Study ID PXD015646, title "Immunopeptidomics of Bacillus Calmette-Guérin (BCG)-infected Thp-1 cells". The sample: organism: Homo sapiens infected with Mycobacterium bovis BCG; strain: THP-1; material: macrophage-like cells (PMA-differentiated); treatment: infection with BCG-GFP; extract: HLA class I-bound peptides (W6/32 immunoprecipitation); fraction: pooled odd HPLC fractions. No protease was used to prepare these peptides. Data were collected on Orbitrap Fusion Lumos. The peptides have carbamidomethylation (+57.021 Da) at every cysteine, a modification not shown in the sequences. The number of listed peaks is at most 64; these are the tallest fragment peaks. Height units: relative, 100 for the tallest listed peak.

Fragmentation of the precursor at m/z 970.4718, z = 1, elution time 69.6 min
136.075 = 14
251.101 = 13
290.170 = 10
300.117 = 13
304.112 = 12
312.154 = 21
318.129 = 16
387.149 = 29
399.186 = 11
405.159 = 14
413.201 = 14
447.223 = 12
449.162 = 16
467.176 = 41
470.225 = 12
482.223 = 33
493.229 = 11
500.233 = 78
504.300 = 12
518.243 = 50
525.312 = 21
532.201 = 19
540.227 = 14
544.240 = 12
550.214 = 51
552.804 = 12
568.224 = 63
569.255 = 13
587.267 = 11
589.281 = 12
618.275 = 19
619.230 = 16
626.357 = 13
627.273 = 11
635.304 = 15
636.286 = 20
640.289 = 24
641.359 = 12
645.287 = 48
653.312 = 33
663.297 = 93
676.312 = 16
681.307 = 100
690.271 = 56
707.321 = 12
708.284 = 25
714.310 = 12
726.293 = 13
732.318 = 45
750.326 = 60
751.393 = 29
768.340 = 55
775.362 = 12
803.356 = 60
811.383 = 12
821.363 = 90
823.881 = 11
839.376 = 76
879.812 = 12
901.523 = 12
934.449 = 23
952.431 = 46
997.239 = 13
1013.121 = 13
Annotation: 290.17 y3, 504.30 y5, 251.10 b2, 467.18 b4, 568.22 b5, 681.31 b6, 768.34 b7, 839.38 b8, 449.16 b4-H2O, 550.21 b5-H2O, 663.30 b6-H2O, 750.33 b7-H2O, 821.36 b8-H2O, 540.23 a5, 653.31 a6, 811.38 a8, 300.12 internal-TDT-H2O, 304.11 internal-STD, 318.13 internal-TDT, 405.16 internal-STDT, 136.08 imm(Y)
Proposed peptides:
  YSTDTLSAL: firm, 99%
Modified residues: none | Monoisotopic mass: 969.4655 Da | Precursor error: -1.0 ppm | Order not shown by the fragments: Y1-S2, T3-D4